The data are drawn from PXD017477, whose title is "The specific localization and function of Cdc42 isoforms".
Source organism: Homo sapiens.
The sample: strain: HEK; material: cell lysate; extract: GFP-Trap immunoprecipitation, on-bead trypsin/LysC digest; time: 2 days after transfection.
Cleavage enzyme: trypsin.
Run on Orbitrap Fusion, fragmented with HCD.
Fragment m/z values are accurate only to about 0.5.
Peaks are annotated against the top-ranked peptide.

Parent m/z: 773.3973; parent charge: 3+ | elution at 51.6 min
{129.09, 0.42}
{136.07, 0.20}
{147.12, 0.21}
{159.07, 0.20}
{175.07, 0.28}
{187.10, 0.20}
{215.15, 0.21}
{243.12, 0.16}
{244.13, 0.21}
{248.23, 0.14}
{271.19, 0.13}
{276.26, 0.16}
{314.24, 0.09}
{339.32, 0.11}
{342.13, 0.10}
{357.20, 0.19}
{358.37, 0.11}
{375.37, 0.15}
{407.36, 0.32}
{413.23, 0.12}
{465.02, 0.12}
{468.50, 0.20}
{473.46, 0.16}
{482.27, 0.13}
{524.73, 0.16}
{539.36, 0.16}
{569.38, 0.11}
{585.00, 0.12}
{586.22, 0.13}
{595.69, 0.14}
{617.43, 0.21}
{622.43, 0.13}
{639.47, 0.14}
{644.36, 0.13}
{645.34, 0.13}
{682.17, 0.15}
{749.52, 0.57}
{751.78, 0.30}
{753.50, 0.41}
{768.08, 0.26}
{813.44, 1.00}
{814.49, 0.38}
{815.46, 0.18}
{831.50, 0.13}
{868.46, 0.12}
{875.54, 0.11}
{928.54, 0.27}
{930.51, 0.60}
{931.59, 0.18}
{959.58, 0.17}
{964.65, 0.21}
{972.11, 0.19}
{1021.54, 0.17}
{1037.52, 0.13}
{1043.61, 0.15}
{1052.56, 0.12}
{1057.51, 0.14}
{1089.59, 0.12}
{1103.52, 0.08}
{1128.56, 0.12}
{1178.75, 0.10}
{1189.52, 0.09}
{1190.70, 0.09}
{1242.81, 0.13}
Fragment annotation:
- 175.07: y1 +R
- 187.10: y3++ +VV
- 813.44: y7
- 407.36: y7++
- 928.54: y8 +D
- 1057.51: y9 +E
- 1128.56: y10 +A
- 1242.81: y11 +N
- 749.52: b6
- 375.37: b6++
- 482.27: b8++ +TL
- 1190.70: b10 +IN
- 595.69: b10++
- 753.50: b13++ +AED
- 964.65: b17-H2O++
- 136.07: Imm-Y
- 814.49: y7 iso1
Peptide candidates: {"ARDDYKTLINAEDPPM[Oxidation]VVVR": "confident"}
Modified residues: oxidation on M16
Elemental formula: C100H164N28O33S
Monoisotopic mass: 2317.1736 Da
Precursor error: -1.5 ppm
Explained intensity: 38%
Backbone bonds with an ion: 9 of 19
Source protein: Ras GTPase-activating-like protein IQGAP1 (IQGAP1, P46940)
Protein's organism: Homo sapiens
Order not shown by the fragments: A1-K6, T7-L8, P14-V17